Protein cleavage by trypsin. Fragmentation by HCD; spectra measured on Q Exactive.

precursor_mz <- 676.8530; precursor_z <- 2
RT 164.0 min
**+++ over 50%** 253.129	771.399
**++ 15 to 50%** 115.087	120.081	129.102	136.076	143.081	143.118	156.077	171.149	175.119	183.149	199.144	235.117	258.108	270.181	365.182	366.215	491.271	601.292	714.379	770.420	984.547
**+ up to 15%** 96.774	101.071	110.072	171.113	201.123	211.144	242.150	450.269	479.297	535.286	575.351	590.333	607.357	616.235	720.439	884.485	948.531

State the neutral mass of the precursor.
Neutral mass = 2 × (m/z − 1.00728) = 1351.691 Da.

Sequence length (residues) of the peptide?
Number of residues: 12.

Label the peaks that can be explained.
156.077: y1
253.129: y2
366.215: y3
479.297: y4
607.357: y5
720.439: y6
948.531: y8
143.081: b2
258.108: b3
235.117: y2-H2O
590.333: y5-NH3
616.235: b6-NH3
115.087: a2
183.149: int. LP-CO
211.144: int. LP
242.150: int. LQ
101.071: Imm-Q
110.072: Imm-H
120.081: Imm-F

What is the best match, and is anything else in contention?
1) AADFNNLQILPH 0.99

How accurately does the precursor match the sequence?
The expected m/z is 676.8515, making the error +2.2 ppm.

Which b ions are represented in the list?
b2 and b3.

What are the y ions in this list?
y1, y2, y3, y4, y5, y6 and y8.